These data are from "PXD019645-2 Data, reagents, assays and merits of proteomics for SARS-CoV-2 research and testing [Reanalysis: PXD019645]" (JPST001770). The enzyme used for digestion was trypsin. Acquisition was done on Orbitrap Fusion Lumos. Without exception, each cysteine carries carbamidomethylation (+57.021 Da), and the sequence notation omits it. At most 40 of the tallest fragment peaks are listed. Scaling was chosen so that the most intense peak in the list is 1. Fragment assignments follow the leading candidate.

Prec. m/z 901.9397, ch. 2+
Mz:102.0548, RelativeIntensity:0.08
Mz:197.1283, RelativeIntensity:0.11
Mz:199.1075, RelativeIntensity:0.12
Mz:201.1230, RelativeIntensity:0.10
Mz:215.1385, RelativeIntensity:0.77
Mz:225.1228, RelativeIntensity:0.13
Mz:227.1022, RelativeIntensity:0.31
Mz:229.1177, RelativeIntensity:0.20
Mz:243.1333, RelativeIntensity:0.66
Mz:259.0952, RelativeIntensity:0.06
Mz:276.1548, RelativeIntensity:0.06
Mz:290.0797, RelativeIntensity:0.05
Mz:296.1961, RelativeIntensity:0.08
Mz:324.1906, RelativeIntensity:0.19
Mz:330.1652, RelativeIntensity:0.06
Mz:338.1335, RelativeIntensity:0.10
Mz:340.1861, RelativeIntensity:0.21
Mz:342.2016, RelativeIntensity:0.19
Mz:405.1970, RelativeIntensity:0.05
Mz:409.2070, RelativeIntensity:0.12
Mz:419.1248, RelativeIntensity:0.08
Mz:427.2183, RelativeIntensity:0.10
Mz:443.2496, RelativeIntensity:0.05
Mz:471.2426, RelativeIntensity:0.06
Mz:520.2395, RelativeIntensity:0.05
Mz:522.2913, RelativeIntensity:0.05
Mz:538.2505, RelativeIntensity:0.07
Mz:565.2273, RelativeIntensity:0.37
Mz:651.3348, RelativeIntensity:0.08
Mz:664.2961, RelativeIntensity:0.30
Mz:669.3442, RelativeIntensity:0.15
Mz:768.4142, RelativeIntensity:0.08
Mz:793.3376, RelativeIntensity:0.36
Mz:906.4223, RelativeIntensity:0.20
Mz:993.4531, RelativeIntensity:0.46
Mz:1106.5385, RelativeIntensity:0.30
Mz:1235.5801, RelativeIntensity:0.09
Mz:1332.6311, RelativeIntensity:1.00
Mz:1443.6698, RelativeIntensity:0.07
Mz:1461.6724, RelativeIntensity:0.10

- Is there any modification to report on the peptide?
  No.

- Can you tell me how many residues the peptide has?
  It has 15 residues.

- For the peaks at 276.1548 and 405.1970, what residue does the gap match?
  The difference is 129.0422, which corresponds to glutamate (E), residue mass 129.0426.

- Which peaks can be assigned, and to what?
  y2 at 276.1548; y3 at 405.1970; y4 at 565.2273; y5 at 664.2961; y6 at 793.3376; y7 at 906.4223; y8 at 993.4531; y9 at 1106.5385; y10 at 1235.5801; y11 at 1332.6311; y12 at 1461.6724; b2 at 243.1333; b3 at 342.2016; b4 at 471.2426; y12-H2O at 1443.6698; b2-H2O at 225.1228; b3-H2O at 324.1906; a1 at 102.0548; a2 at 215.1385; a4 at 443.2496; internal EP-CO at 199.1075; internal LS at 201.1230; internal EP at 227.1022; internal VE at 229.1177; internal CE at 290.0797; internal ELS at 330.1652; internal PEL at 340.1861; internal CEE at 419.1248; internal PELS at 427.2183; internal PELSIE at 669.3442

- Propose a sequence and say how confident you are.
  EIVEPELSIEVCEEK
Confidence in the match: 99%

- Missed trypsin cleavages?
  No, none.

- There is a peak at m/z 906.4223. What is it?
  Assignment for m/z 906.4223: y7, i.e. the last 7 residues (IEVCEEK), charge 1+.